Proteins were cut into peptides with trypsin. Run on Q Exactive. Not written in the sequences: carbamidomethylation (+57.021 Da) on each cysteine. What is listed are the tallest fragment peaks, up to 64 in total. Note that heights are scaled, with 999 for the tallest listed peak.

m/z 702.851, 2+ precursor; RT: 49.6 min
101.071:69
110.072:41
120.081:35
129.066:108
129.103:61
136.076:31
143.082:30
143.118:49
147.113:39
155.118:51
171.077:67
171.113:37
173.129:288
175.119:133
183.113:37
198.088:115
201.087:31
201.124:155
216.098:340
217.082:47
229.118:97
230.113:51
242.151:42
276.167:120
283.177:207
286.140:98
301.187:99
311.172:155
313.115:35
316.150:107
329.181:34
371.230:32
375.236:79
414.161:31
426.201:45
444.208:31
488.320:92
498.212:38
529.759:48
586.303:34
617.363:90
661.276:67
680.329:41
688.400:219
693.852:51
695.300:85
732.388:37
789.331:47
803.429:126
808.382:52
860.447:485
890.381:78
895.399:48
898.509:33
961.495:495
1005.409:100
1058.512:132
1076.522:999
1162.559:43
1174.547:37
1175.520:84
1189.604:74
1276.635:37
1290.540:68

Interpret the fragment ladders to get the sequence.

The precursor at m/z 702.851, charge 2+, has a neutral mass of 1403.687 Da.

Beginning at water plus a proton (19.018), read the y ions from the C-terminus:
y1 175.119: +156.101 = R
y2 276.167: +101.048 = T
y3 375.236: +99.069 = V
y4 488.320: +113.084 = L/I
y5 617.363: +129.043 = E
y6 688.400: +71.037 = A
y7 803.429: +115.029 = D
y8 860.447: +57.018 = G
y9 961.495: +101.048 = T
y10 1076.522: +115.027 = D
y11 1189.604: +113.082 = L/I
y12 1276.635: +87.031 = S
Gap from the last y ion to MH+: 128.06 = a mass that would fit Q, or A + G

Beginning at a proton (1.007), read the b ions from the N-terminus:
b? 129.066: +128.059 = a mass that would fit Q, or A + G
b? 216.098: +87.032 = S
b? 329.181: +113.083 = L/I
b? 444.208: +115.027 = D

Putting the steps together: <gap 128.059>SLDTGDAELVTR. This is not a full sequence. I and L are not distinguished.

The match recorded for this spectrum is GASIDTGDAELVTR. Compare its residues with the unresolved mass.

Gap 128.059 -> GA (128.059)
Total: 1403.689 Da calculated, 1403.687 Da from the precursor.

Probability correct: 99%
What each peak is: 1076.522 y10, 961.495 y9, 860.447 y8, 216.098 b3, 173.129 int(SI-CO), 688.400 y6, 311.172 b4-H2O, 201.124 int(SI), 175.119 y1, 1058.512 y10-H2O, 803.429 y7, 276.167 y2, 198.088 b3-H2O, 129.066 b2, 316.150 int(SID), 301.187 a4, 229.118 int(ID), 488.320 y4, 617.363 y5, 375.236 y3, 1189.604 y11, 101.071 a2, 693.852 p-H2O(2+), 529.759 y10-H2O(2+), 217.082 int(DT), 426.201 b5-H2O, 1276.635 y12, 183.113 int(SI-H2O), 586.303 y11-H2O(2+), 329.181 b4, 444.208 b5, 201.087 int(AE)